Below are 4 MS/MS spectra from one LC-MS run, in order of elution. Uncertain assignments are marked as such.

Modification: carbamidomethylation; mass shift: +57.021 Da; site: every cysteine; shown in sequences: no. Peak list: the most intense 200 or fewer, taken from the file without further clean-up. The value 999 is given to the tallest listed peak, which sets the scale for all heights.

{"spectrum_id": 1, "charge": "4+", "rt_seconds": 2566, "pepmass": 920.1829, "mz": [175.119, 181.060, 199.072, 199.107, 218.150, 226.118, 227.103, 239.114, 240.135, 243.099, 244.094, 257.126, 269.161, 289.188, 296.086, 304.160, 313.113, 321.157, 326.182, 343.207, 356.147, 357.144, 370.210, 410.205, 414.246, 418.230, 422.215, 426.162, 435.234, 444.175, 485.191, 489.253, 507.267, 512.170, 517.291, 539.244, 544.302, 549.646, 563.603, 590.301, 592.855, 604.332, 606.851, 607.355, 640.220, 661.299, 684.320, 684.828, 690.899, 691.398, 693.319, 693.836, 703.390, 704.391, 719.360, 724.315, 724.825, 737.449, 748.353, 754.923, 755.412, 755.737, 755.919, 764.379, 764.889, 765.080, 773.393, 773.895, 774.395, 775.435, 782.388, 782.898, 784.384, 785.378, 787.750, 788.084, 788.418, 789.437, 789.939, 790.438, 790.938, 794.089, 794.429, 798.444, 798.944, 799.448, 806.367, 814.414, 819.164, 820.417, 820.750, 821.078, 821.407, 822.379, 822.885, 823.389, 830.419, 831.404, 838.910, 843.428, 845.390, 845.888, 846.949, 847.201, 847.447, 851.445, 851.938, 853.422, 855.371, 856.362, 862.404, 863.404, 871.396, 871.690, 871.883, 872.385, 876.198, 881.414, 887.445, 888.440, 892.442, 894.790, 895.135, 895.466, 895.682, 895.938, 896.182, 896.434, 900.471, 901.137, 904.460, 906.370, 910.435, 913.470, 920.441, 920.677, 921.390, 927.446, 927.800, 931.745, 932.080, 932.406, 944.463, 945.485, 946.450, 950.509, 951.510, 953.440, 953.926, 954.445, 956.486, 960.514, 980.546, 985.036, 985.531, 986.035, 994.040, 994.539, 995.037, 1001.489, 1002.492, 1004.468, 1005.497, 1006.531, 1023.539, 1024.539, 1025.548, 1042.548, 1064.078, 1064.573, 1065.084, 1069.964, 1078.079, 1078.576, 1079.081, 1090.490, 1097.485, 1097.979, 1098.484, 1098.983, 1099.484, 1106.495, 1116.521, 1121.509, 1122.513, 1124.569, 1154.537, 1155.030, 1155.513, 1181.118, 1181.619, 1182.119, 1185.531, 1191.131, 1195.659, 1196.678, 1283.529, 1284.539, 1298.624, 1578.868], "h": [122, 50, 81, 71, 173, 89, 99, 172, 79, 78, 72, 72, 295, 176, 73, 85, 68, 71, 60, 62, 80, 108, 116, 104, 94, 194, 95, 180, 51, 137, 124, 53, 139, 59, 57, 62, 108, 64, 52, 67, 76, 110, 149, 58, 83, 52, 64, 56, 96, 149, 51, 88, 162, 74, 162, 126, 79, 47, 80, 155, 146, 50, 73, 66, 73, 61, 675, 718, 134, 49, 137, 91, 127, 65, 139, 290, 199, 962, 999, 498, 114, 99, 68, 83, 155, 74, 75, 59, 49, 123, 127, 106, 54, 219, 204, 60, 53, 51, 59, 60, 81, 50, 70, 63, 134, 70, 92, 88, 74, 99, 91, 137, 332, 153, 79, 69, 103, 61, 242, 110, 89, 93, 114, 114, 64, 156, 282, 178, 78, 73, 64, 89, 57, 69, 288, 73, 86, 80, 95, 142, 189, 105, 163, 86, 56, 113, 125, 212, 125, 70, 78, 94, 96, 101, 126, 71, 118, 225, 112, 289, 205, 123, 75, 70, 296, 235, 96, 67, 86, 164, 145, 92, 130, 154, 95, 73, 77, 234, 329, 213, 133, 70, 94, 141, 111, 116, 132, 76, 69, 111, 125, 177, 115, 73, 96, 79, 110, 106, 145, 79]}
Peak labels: 239.11 b3-H2O | 240.14 PAA internal | 257.13 b3 | 269.16 y2 | 370.21 b4 | 410.21 QSPP internal | 435.23 PVHT internal | 489.25 y4-H2O | 507.27 y4 | 606.85 b12++ | 607.36 b12++ isotope | 690.90 b14++ | 691.40 b14++ isotope | 703.39 y6 | 704.39 y6 isotope | 748.35 y14-H3PO4++ | 754.92 b15++ | 789.44 b16-H2O++ | 789.94 b16-H2O++ isotope | 790.44 b16-H2O++ 2nd isotope | 790.94 b16-H2O++ 3rd isotope | 798.44 b16++ | 798.94 b16++ isotope | 799.45 b16++ 2nd isotope | 895.68 precursor-H3PO4++++ | 895.94 precursor-H3PO4++++ isotope | 896.18 precursor-H3PO4++++ 2nd isotope | 896.43 precursor-H3PO4++++ 3rd isotope | 950.51 b19-H2O++ | 994.04 b20-H3PO4++ | 994.54 b20-H3PO4++ isotope | 995.04 b20-H3PO4++ 2nd isotope | 1023.54 y10-H3PO4 | 1024.54 y10-H3PO4 isotope | 1025.55 y10-H3PO4 2nd isotope | 1042.55 b21-H3PO4++ | 1078.08 b22-H3PO4++ | 1078.58 b22-H3PO4++ isotope | 1079.08 b22-H3PO4++ 2nd isotope | 1121.51 y10 | 1122.51 y10 isotope | 1195.66 b12-NH3 | 1578.87 b16-NH3
Proposed peptide: AQGIRPRPPPAAPAQSPPQS[+79.9663]PAHS[+79.9663]PPGS[+79.9663]PVHTHI
Est. probability: 0.50
Other possibilities: AQGIRPRPPPAAPAQS[+79.9663]PPQSPAHS[+79.9663]PPGS[+79.9663]PVHTHI [0.35]; something else [0.15]
Too few site-determining ions to place the modification firmly.
Species: Mus musculus

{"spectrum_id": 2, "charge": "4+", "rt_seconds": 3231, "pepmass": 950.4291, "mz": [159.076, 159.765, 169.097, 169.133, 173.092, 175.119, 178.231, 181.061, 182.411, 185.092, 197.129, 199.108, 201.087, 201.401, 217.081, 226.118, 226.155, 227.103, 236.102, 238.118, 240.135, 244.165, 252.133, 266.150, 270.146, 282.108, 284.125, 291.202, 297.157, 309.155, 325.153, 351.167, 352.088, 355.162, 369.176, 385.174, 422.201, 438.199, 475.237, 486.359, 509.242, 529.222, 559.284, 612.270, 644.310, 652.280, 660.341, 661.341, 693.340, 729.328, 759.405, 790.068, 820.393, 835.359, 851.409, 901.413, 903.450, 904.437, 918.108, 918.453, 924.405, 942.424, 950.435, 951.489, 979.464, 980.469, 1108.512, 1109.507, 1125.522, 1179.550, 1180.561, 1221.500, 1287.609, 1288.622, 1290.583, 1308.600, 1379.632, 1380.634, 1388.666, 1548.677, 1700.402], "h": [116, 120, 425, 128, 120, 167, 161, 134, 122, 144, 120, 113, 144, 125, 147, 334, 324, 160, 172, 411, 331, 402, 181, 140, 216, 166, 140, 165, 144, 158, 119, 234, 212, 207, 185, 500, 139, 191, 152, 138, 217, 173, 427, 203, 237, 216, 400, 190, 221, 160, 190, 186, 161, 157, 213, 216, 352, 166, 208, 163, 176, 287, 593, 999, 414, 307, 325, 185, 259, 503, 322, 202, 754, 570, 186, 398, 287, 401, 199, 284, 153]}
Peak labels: 159.08 b2 | 175.12 y1 | 252.13 PAT-H2O internal | 270.15 PAT internal | 385.17 PATD internal | 529.22 PATDGS internal | 559.28 y5 | 644.31 y13++ | 660.34 y6 | 661.34 y6 isotope | 759.41 y7 | 903.45 y9 | 942.42 b11-H3PO4 | 1287.61 y13 | 1288.62 y13 isotope | 1379.63 y29++ | 1388.67 y14
Proposed peptide: SAT[+79.9663]PATDGSATPATDGSVTPATDGSITPATDGSVTPATDR at M+1
Est. probability: 0.25
Other possibilities: SATPATDGSAT[+79.9663]PATDGSVTPATDGSITPATDGSVTPATDR at M+1 [0.15]; SATPATDGS[+79.9663]ATPATDGSVTPATDGSITPATDGSVTPATDR at M+1 [0.10]; something else [0.50]
Too few site-determining ions to place the modification firmly.

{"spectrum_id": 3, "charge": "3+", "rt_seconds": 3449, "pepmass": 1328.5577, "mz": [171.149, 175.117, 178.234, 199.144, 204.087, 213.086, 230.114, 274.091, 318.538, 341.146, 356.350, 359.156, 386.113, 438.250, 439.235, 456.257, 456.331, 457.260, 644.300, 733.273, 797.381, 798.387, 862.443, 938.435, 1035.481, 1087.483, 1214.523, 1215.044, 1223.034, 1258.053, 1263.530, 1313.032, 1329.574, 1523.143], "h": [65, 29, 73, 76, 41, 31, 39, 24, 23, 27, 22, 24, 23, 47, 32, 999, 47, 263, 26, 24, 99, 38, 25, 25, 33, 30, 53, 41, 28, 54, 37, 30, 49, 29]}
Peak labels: 171.15 a2 | 175.12 y1 | 199.14 b2 | 213.09 DP internal | 230.11 SAA internal | 438.25 y4-H2O | 439.24 y4-NH3 | 456.26 y4 | 457.26 y4 isotope | 797.38 y7 | 798.39 y7 isotope | 1223.03 y22-H3PO4++ | 1523.14 y28++
Proposed peptide: VVET[+79.9663]QWDVSSAASPESPEECARPEEPAS[+79.9663]PEDPPSR at M+1
Est. probability: 0.20
Other possibilities: VVET[+79.9663]QWDVSSAASPES[+79.9663]PEECARPEEPASPEDPPSR at M+1 [0.15]; VVETQWDVSSAAS[+79.9663]PESPEECARPEEPAS[+79.9663]PEDPPSR at M+1 [0.10]; VVETQWDVSSAAS[+79.9663]PES[+79.9663]PEECARPEEPASPEDPPSR at M+1 [0.05]; something else [0.50]
Too few site-determining ions to place the modification firmly.

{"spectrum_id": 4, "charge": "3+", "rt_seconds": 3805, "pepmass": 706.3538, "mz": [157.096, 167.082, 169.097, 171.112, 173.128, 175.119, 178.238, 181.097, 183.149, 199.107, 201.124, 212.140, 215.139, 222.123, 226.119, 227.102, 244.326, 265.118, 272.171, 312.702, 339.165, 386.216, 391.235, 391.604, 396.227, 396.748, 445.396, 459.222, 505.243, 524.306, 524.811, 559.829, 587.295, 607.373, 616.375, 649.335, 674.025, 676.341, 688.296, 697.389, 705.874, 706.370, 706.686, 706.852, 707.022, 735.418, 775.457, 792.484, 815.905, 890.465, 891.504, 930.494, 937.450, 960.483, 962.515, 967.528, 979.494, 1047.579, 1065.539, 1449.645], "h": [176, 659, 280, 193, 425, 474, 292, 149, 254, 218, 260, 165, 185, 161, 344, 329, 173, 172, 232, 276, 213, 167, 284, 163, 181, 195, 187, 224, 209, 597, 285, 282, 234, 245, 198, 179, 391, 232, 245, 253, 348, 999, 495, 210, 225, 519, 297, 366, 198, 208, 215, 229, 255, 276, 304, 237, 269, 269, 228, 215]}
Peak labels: 171.11 a2 | 175.12 y1 | 181.10 b2-H2O | 199.11 b2 | 272.17 y2 | 312.70 y5++ | 339.17 b4-H3PO4 | 396.75 y7++ | 524.31 y10++ | 524.81 y10++ isotope | 559.83 y11++ | 607.37 y5-NH3 | 616.38 y12++ | 735.42 y14++ | 775.46 y7-NH3 | 792.48 y7
Proposed peptide: PTAS[+79.9663]PNHTLAPASPAPVRPR
Est. probability: 0.85
Other possibilities: something else [0.15]
Modified residues: phosphorylation on S4
Monoisotopic mass: 2116.0579 Da
Termini: one end was not made by the enzyme

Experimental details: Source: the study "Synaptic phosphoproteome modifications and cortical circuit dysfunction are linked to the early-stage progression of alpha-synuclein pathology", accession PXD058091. Derived from Mus musculus. Sample conditions: strain: C57; material: sensorimotor cortex homogenate; treatment: monomeric alpha-synuclein (control); time: 3 months post-injection; extract: phosphopeptide enrichment (PolyMAC). The proteins underwent trypsin digestion. Instrument: Orbitrap Fusion Lumos; fragmentation: HCD.